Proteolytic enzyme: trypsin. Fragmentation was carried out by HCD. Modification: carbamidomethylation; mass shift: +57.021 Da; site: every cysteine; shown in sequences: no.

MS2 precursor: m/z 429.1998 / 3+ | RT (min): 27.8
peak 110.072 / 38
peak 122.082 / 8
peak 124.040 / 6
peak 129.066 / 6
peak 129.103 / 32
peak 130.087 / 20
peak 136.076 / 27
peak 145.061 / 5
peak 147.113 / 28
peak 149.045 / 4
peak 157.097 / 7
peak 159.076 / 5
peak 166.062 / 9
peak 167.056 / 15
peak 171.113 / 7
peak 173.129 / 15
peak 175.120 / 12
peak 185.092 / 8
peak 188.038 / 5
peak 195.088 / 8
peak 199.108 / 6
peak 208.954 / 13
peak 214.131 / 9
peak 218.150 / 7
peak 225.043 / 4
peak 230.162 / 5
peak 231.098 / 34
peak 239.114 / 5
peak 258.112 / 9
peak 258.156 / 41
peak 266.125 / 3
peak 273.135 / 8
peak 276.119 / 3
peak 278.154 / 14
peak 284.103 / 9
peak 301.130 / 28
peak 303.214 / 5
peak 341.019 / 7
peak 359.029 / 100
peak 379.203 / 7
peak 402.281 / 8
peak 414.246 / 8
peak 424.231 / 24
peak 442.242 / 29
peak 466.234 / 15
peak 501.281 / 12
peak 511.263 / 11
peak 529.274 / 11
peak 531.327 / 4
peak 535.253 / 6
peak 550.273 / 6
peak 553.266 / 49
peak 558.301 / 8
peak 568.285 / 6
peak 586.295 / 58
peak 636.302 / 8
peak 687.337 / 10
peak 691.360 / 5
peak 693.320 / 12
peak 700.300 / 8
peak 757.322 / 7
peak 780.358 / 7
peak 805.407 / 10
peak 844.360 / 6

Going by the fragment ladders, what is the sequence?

The precursor ion (m/z 429.1998, charge 3+) has a neutral mass of 1284.578 Da.

Here is the y series, read from the C-terminus and starting from water plus a proton (19.018):
y1 147.113: +128.095 = K
y2 278.154: +131.041 = M
y3 379.203: +101.049 = T
y4 466.234: +87.031 = S
y5 553.266: +87.032 = S
y6 700.300: +147.034 = M(+15.99)
y7 757.322: +57.022 = G
y8 844.360: +87.038 = S
Remaining mass between the last y ion and MH+: 441.22 = a stretch of undetermined residues

The b series is read from the N-terminus and starts from a proton (1.007):
b2 258.156: +257.149 = possibly E + K, or R + T (order not shown)
b4 442.242: +184.086 = possibly P + S (order not shown)
b5 529.274: +87.032 = S
b6 586.295: +57.021 = G

These steps get as far as <gap 257.149><gap 184.086>SGM(ox)SSTMK, leaving the gaps open.

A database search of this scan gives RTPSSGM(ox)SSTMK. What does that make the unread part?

257.149 Da is RT, whose residues add up to 257.149.
184.086 Da is PS, whose residues add up to 184.085.
The peptide's calculated mass is 1284.580 Da.

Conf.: 99%
Explained peaks: [(129.103, "y1-H2O+"), (130.087, "y1-NH3+"), (147.113, "y1+"), (230.162, "a2+"), (258.156, "b2+"), (276.119, "SST internal"), (278.154, "y2+"), (379.203, "y3+"), (414.246, "a4+"), (424.231, "b4-H2O+"), (442.242, "b4+"), (466.234, "y4+"), (501.281, "a5+"), (511.263, "b5-H2O+"), (529.274, "b5+"), (535.253, "y5-H2O+"), (553.266, "y5+"), (558.301, "a6+"), (568.285, "b6-H2O+"), (586.295, "b6+"), (636.302, "y6-CH4SO+"), (693.320, "y7-CH4SO+"), (700.300, "y6+"), (757.322, "y7+"), (780.358, "y8-CH4SO+"), (844.360, "y8+")]